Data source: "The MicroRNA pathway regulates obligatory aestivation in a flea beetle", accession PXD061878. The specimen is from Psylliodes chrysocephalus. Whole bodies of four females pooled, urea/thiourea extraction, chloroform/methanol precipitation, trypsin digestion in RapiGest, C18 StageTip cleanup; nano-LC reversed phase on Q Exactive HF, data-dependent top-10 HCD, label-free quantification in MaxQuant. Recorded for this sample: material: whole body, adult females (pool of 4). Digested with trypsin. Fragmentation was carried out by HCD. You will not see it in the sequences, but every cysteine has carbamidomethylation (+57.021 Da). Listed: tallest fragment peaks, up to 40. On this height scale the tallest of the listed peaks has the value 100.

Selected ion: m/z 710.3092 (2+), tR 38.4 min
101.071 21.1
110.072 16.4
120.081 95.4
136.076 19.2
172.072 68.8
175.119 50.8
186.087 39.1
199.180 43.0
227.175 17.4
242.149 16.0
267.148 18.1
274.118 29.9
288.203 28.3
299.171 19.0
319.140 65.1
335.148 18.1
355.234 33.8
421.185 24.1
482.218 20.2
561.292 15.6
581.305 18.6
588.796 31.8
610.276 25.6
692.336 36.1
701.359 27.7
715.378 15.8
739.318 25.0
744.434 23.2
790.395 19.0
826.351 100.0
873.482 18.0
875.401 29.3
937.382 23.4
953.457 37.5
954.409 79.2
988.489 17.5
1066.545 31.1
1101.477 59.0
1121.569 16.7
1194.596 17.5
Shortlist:
1. GNFFQSEQFCR (confidence 99%)
Calculated monoisotopic mass: 1418.6037 Da
Matched intensity: 50%
Backbone bonds with an ion: 9 of 10
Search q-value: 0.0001
Precursor neutral mass: 1418.604 Da
Order not shown by the fragments: G1-N2
Peak annotations:
101.071 21.1 [immonium Q]
110.072 16.4 [none]
120.081 95.4 [immonium F]
136.076 19.2 [none]
172.072 68.8 [b2]
175.119 50.8 [y1]
186.087 39.1 [none]
199.180 43.0 [none]
227.175 17.4 [none]
242.149 16.0 [none]
267.148 18.1 [none]
274.118 29.9 [none]
288.203 28.3 [none]
299.171 19.0 [none]
319.140 65.1 [b3]
335.148 18.1 [y2]
355.234 33.8 [none]
421.185 24.1 [none]
482.218 20.2 [y3]
561.292 15.6 [none]
581.305 18.6 [none]
588.796 31.8 [none]
610.276 25.6 [y4]
692.336 36.1 [none]
701.359 27.7 [none]
715.378 15.8 [none]
739.318 25.0 [y5]
744.434 23.2 [none]
790.395 19.0 [none]
826.351 100.0 [y6]
873.482 18.0 [none]
875.401 29.3 [none]
937.382 23.4 [y7-NH3]
953.457 37.5 [none]
954.409 79.2 [y7]
988.489 17.5 [none]
1066.545 31.1 [none]
1101.477 59.0 [y8]
1121.569 16.7 [none]
1194.596 17.5 [none]
Likely interfering peptide: IIQLYEEQGISK, charge 2, m/z 710.89; its peaks: b2 227.175, b3 355.234, y7 790.395, y8 953.457, y9 1066.545, y10 1194.596